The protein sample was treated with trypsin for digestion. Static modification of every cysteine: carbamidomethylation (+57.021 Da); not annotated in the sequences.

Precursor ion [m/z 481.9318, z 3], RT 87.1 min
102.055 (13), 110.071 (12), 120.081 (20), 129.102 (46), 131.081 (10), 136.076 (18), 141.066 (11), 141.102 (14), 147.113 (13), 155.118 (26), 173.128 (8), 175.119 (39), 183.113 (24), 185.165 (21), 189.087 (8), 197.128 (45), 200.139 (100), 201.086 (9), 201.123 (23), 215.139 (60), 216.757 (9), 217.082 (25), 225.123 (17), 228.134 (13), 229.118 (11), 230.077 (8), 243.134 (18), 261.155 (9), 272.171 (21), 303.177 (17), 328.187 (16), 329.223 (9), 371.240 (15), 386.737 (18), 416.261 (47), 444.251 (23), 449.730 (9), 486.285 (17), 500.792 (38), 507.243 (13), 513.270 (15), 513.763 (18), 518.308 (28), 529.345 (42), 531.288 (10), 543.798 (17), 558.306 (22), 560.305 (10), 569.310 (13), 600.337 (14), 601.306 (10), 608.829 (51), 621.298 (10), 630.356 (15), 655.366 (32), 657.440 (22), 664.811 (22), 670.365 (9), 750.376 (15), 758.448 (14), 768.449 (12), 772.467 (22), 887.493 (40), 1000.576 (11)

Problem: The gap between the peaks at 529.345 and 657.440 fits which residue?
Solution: That is a gap of 128.095, so it matches lysine (K) (residue mass 128.095).

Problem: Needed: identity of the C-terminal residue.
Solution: Arginine, symbol R.

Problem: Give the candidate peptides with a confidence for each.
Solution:
1. NITDIDDKIIQR (99%)

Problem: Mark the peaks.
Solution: 175.12 [y1], 303.18 [y2], 416.26 [y3], 529.35 [y4], 657.44 [y5], 329.22 [y5++], 772.47 [y6], 386.74 [y6++], 887.49 [y7], 444.25 [y7++], 1000.58 [y8], 500.79 [y8++], 558.31 [y9++], 608.83 [y10++], 228.13 [b2], 200.14 [a2]

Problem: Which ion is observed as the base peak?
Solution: m/z 200.139 is identified as a2, representing the first 2 residues (NI), charge 1+, minus CO.